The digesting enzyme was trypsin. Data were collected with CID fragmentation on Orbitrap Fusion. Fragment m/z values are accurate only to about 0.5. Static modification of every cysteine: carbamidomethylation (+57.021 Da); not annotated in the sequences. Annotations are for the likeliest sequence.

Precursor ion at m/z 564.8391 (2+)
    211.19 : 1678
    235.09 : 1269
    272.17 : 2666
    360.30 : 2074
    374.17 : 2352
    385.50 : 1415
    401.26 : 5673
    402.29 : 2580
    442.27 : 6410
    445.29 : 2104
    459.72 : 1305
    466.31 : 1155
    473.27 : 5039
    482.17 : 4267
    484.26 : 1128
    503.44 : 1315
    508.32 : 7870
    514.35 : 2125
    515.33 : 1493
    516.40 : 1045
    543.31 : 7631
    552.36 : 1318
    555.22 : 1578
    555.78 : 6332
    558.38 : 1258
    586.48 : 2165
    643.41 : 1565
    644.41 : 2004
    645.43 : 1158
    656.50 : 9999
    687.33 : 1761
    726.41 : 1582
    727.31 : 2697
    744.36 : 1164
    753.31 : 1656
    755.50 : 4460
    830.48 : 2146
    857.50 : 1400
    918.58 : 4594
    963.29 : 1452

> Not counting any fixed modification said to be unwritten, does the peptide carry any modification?
No, there is none to report.

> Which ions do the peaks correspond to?
y(2) +PR at 272.17, y(4) +GL at 442.27, y(5) +T at 543.31, y(6) +L at 656.50, y(7) +V at 755.50, y(8) +Y at 918.58, y(8)^2 at 459.72, y(9)^2 +P at 508.32, b(2) +LP at 211.19, b(3) +Y at 374.17, b(4) +V at 473.27, b(5) +L at 586.48, b(6) +T at 687.33, b(7) +G at 744.36, b(8) +L at 857.50, b(7)-H2O at 726.41, a(4) at 445.29, a(5) at 558.38, precursor-H2O^2 at 555.78

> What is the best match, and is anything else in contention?
LPYVLTGLPR (confidence 0.99)

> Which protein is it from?
Uncharacterized protein (AB1Y20_000321, A0AB34K5Z8), residues 71 to 80.

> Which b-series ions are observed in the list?
b2, b3, b4, b5, b6, b7 and b8.

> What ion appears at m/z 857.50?
You are looking at b(8) at m/z 857.50, which corresponds to the first 8 residues (LPYVLTGL), charge 1+.